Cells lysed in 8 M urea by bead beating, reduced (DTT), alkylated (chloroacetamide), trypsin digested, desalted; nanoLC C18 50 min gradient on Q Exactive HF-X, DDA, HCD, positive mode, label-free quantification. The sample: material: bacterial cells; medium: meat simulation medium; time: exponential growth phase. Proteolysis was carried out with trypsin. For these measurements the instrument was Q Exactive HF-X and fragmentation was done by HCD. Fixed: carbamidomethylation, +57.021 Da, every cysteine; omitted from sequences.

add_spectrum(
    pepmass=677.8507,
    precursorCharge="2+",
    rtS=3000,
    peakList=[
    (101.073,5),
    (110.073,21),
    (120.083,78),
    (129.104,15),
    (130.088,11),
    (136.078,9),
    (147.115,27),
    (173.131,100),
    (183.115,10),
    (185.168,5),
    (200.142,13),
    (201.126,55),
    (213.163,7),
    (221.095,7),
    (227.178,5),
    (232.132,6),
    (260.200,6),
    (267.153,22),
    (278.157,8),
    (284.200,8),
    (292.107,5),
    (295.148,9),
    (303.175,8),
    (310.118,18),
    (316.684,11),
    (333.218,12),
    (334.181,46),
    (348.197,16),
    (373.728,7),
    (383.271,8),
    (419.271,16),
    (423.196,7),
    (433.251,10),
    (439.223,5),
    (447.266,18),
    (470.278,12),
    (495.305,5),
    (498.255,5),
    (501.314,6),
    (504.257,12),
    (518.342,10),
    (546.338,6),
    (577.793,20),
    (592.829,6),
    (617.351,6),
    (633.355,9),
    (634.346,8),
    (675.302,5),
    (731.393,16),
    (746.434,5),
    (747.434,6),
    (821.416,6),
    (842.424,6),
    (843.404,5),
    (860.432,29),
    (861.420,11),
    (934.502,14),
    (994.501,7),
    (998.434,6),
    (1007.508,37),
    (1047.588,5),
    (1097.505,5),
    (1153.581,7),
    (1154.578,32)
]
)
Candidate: SLFFENFHSVK [99%]
Error: +11.1 ppm
Bond coverage: 8 of 10
Species: Carnobacterium maltaromaticum
Precursor neutral mass: 1353.687 Da
Ions assigned: y(1) +K at 147.115; y(3) +SV at 333.218; y(4) +H at 470.278; y(5) +F at 617.351; y(6) +N at 731.393; y(7) +E at 860.432; y(8) +F at 1007.508; y(8)++ at 504.257; y(9) +F at 1154.578; y(9)++ at 577.793; b(2) +SL at 201.126; b(3) +F at 348.197; y(1)-H2O at 129.104; y(1)-NH3 at 130.088; y(7)-H2O at 842.424; y(7)-NH3 at 843.404; b(2)-H2O at 183.115; a(2) at 173.131; int(FF-CO) at 267.153; int(FF) at 295.148; imm H at 110.073; imm F at 120.083